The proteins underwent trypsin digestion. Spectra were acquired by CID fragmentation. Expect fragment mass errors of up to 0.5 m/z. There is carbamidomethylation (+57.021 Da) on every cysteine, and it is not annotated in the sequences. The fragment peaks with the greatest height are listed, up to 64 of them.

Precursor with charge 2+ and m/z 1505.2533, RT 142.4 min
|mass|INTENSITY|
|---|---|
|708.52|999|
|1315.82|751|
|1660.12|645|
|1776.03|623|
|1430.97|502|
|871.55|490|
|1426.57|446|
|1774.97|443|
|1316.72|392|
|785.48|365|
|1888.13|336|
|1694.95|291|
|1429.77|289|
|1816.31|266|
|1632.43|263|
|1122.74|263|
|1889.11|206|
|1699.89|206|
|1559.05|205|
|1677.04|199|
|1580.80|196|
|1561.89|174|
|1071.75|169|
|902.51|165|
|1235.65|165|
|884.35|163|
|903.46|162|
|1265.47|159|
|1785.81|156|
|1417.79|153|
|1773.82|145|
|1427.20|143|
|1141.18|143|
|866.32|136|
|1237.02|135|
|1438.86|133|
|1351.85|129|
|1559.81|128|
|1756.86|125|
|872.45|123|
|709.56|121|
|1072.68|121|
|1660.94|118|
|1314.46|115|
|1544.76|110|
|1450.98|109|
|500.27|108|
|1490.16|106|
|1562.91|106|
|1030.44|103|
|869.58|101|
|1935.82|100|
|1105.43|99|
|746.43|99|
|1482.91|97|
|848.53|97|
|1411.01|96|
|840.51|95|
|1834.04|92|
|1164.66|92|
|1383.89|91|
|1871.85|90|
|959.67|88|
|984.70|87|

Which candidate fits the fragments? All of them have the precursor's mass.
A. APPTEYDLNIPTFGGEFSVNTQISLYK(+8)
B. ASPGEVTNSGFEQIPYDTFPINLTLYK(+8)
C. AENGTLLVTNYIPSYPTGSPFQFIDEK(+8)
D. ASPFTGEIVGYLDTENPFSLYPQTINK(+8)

Final answer: D, ASPFTGEIVGYLDTENPFSLYPQTINK(+8).

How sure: firm
Annotation:
708.52 y6
709.56 y6+i
785.48 b8-18
871.55 y7
872.45 y7+i
884.35 b9-18
902.51 b9
959.67 b10
984.70 y8
1071.75 y9
1072.68 y9+i
1122.74 b11
1235.65 b12
1315.82 y11
1316.72 y11+i
1426.57 y25^2
1429.77 y12
1559.05 y13
1580.80 b15
1660.12 y14
1660.94 y14+i
1694.95 b16
1773.82 b17-18
1774.97 y15
1888.13 y16
1889.11 y16+i